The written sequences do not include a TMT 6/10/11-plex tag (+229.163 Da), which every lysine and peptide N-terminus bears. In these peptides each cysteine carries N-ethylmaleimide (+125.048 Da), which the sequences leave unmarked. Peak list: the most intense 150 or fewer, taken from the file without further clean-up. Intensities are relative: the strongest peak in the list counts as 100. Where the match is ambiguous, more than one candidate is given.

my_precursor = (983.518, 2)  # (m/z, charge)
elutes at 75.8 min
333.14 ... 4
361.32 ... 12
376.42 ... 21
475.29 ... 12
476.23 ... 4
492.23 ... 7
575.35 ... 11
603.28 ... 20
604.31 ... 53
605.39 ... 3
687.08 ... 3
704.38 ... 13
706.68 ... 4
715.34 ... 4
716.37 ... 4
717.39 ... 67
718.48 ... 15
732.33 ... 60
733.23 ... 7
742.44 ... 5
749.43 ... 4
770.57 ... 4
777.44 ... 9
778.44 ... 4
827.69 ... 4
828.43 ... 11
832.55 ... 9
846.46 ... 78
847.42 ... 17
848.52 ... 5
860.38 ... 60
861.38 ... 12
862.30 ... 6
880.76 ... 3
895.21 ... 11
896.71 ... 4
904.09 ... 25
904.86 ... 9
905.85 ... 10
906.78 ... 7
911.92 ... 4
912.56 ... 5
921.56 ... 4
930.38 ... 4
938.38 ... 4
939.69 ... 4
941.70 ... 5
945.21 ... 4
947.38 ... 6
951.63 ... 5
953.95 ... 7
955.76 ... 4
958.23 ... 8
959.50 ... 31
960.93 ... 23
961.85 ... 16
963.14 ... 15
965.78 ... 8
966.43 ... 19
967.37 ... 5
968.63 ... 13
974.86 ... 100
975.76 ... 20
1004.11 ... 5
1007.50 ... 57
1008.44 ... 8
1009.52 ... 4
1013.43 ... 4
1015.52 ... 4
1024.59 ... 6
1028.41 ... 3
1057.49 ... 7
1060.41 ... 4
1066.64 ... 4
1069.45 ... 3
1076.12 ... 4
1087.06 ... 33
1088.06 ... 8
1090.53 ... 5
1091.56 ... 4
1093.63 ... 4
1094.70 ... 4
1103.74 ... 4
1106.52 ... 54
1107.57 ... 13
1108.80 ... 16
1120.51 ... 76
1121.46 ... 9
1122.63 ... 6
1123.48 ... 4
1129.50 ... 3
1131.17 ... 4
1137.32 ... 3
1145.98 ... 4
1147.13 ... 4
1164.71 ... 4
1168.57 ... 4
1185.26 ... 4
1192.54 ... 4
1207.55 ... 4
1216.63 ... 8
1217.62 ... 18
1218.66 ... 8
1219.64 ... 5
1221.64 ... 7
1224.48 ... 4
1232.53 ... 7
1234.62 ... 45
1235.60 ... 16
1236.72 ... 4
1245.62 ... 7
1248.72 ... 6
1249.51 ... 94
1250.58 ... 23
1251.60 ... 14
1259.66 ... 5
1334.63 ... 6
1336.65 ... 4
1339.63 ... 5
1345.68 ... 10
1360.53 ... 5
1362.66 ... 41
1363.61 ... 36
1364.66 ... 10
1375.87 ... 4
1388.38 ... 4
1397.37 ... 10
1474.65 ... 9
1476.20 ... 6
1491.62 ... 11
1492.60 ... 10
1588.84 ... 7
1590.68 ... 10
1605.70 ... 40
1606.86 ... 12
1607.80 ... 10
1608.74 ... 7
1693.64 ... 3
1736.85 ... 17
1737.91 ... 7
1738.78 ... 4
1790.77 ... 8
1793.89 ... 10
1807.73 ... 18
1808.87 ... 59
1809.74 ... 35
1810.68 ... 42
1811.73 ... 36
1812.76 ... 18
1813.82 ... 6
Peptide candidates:
1. MNQEQFIELCK	firm, 99%
PTMs: only the fixed ones; Formula: C81[13C]8H142N18[15N]2O25S2; Theoretical neutral mass: 1965.0106 Da; Backbone bonds with an ion: 10 of 10; Source protein: TBC1 domain family member 9B (Tbc1d9b, Q5SVR0); Residues whose order the peaks leave open: none
Annotated peaks:
- 333.14: a1
- 361.32: b1
- 376.42: y1
- 475.29: b2
- 476.23: b2 isotope
- 575.35: a3
- 603.28: b3
- 604.31: y2
- 605.39: y2 isotope
- 704.38: a4
- 715.34: b4-NH3
- 717.39: y3
- 718.48: y3 isotope
- 732.33: b4
- 733.23: b4 isotope
- 828.43: y4-H2O
- 846.46: y4
- 847.42: y4 isotope
- 860.38: b5
- 861.38: b5 isotope
- 959.50: y5
- 974.86: precursor-H2O++
- 1007.50: b6
- 1008.44: b6 isotope
- 1106.52: y6
- 1107.57: y6 isotope
- 1120.51: b7
- 1121.46: b7 isotope
- 1216.63: y7-H2O
- 1217.62: y7-NH3
- 1218.66: y7-NH3 isotope
- 1232.53: b8-NH3
- 1234.62: y7
- 1235.60: y7 isotope
- 1249.51: b8
- 1250.58: b8 isotope
- 1334.63: a9
- 1345.68: b9-NH3 or y8-H2O
- 1362.66: b9
- 1474.65: y9-NH3
- 1491.62: y9
- 1492.60: y9 isotope
- 1588.84: y10-NH3
- 1590.68: b10
- 1605.70: y10
- 1606.86: y10 isotope

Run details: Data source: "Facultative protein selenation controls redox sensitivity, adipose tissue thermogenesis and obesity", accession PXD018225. Material from Mus musculus was analysed. The study developed a mass spectrometric method to detect selenium incorporated into proteins in place of sulfur, focusing on thermogenic adipose tissue in mice. It examined facultative selenocysteine incorporation at cysteine sites such as UCP1 C253 and the effect of dietary selenium supplementation. Digestion of the proteins employed trypsin. Acquisition details: instrument LTQ Orbitrap Velos, fragmentation CID. MS2 resolution: low (0.5 m/z tolerance).